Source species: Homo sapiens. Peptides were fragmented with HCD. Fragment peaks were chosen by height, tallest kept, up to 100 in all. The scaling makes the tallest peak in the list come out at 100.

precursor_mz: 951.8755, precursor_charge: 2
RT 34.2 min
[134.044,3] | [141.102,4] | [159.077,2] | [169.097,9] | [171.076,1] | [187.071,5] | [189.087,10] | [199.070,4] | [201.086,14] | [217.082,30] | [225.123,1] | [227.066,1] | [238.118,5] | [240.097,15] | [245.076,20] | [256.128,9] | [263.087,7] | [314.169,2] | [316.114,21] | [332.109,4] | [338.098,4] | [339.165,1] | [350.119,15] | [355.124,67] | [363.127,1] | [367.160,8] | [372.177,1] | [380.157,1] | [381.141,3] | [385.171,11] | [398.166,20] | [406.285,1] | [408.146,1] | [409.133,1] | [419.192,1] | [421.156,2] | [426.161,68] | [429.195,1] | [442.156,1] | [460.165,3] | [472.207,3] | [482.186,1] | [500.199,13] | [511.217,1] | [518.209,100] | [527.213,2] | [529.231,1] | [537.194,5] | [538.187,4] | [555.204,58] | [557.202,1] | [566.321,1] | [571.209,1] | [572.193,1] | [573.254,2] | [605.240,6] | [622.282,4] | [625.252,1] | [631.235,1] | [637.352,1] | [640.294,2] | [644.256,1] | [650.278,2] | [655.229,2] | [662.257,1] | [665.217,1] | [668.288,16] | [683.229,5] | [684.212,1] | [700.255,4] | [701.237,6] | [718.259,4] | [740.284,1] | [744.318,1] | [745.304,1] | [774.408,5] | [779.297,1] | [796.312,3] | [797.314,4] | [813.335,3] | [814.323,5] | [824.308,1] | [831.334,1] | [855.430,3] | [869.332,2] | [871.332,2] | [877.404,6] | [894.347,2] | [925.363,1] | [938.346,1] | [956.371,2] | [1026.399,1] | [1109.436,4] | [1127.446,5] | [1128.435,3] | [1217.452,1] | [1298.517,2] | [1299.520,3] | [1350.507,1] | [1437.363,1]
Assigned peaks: 134.044 = y1 | 141.102 = internal PA-28 | 159.077 = internal AS | 169.097 = internal PA | 187.071 = internal DA | 189.087 = internal SE-28 | 199.070 = internal SE-18 | 201.086 = internal AE | 217.082 = internal SE | 238.118 = internal SPA-18 | 240.097 = b2 | 245.076 = y2-18 | 256.128 = internal SPA | 263.087 = y2 | 314.169 = internal AEI | 316.114 = internal DAE | 332.109 = y3-18 | 338.098 = b3-17 | 350.119 = y3 | 355.124 = b3 | 372.177 = internal EIE | 385.171 = internal PASE | 398.166 = a4 | 409.133 = b4-17 | 421.156 = y4 | 426.161 = b4 | 429.195 = internal DAEI | 460.165 = internal EDNT | 500.199 = y5-18 | 518.209 = y5 | 527.213 = a5 | 537.194 = b5-18 | 555.204 = b5 | 605.240 = y6 | 640.294 = a6 | 644.256 = y7-18 | 650.278 = b6-18 | 662.257 = y7 | 668.288 = b6 | 894.347 = b8-18 | 1026.399 = b9 | 1109.436 = b10-18 | 1127.446 = b10 | 1217.452 = y12-18 | 1298.517 = b12
Possible peptides:
#1 [Gln->pyro-Glu]-QQDAEIEDNTNGSPASED: 99%
Formula: C74H111N21O38
Calculated monoisotopic mass: 1901.7399 Da
Error: -1.8 ppm
Protein: Ephexin-1 (NGEF, Q8N5V2)
Residues: 196-213
Protein's organism: Homo sapiens
Precursor neutral mass: 1901.736 Da
Residues whose order the peaks leave open: Q1-Q2, E7-N9